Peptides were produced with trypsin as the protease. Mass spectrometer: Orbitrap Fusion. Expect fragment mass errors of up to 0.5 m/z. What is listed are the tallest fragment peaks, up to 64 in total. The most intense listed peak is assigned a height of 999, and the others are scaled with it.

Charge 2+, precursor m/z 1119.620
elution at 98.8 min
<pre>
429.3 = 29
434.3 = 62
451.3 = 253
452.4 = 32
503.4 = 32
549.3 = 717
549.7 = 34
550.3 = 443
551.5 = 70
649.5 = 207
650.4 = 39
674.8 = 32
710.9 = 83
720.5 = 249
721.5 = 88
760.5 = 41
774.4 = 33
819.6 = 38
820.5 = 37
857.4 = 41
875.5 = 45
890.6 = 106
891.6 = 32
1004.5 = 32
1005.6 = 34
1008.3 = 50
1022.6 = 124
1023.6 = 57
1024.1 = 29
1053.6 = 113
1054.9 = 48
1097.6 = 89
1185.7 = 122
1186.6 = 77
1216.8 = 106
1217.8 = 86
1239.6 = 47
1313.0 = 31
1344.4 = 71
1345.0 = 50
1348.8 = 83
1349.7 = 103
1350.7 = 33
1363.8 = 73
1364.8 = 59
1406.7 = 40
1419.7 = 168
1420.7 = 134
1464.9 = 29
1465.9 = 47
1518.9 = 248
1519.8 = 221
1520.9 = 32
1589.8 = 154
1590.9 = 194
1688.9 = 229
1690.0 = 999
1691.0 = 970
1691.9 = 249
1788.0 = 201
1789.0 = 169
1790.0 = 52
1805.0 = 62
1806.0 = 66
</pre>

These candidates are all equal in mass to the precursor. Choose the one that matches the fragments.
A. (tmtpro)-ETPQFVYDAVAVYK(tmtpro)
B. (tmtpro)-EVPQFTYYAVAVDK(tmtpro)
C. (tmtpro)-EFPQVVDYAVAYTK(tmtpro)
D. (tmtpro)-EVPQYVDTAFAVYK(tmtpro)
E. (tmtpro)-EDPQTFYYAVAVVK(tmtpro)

Pick E, (tmtpro)-EDPQTFYYAVAVVK(tmtpro). How many b and y ions does each candidate match? 5 for A, 4 for B, 5 for C, 4 for D and 24 for E.

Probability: 0.99
Labelled peaks:
m/z 451.3: y1
m/z 452.4: y1 M+1
m/z 549.3: b2
m/z 649.5: y3
m/z 650.4: y3 M+1
m/z 720.5: y4
m/z 721.5: y4 M+1
m/z 774.4: b4
m/z 819.6: y5
m/z 857.4: b5-18
m/z 875.5: b5
m/z 890.6: y6
m/z 891.6: y6 M+1
m/z 1004.5: b6-18
m/z 1005.6: b6-17
m/z 1022.6: b6
m/z 1023.6: b6 M+1
m/z 1053.6: y7
m/z 1185.7: b7
m/z 1186.6: b7 M+1
m/z 1216.8: y8
m/z 1217.8: y8 M+1
m/z 1348.8: b8
m/z 1363.8: y9
m/z 1364.8: y9 M+1
m/z 1419.7: b9
m/z 1420.7: b9 M+1
m/z 1464.9: y10
m/z 1518.9: b10
m/z 1519.8: b10 M+1
m/z 1589.8: b11
m/z 1688.9: b12
m/z 1690.0: y12
m/z 1691.0: y12 M+1
m/z 1788.0: b13
m/z 1789.0: b13 M+1
m/z 1805.0: y13
m/z 1806.0: y13 M+1